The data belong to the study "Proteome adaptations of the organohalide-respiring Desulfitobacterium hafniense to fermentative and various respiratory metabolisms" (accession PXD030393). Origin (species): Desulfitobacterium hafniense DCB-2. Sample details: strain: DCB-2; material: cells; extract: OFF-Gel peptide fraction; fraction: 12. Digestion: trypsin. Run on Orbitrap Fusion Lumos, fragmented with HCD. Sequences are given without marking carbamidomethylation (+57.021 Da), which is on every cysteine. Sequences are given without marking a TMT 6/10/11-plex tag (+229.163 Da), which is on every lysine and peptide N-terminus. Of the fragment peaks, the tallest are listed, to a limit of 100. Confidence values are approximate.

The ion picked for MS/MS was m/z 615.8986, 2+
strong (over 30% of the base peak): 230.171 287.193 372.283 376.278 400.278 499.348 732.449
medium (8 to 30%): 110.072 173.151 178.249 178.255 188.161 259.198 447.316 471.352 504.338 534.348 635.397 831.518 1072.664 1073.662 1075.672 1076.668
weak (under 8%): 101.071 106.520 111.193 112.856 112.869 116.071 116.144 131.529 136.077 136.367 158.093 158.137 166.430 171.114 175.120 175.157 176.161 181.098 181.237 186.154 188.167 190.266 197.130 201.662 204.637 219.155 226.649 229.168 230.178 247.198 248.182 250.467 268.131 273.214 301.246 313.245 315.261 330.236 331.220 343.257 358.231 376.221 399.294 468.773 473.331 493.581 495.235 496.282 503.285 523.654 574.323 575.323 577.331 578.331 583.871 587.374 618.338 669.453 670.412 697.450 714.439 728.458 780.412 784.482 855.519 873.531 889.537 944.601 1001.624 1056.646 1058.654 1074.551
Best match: GIVPTSAK
Confidence in the match: 0.99
Mods: only the fixed ones
Chemical formula: C50[13C]8H101N11[15N]2O15
Calculated monoisotopic mass: 1229.7749 Da
Intensity explained: 66%
Backbone bonds with an ion: 7 of 7
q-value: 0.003
Species: Desulfitobacterium hafniense
Measured neutral mass: 1229.783 Da
Order not shown by the fragments: none
Ions assigned: 376.278 y(1)+, 447.316 y(2)+, 534.348 y(3)+, 635.397 y(4)+, 732.449 y(5)+, 831.518 y(6)+, 944.601 y(7)+, 287.193 b(1)+, 400.278 b(2)+, 499.348 b(3)+, 697.450 b(5)+, 784.482 b(6)+, 855.519 b(7)+, 714.439 y(5)-H2O+, 259.198 a(1)+, 372.283 a(2)+, 471.352 a(3)+, 669.453 a(5)+, 197.130 int VP, 230.171 whole tag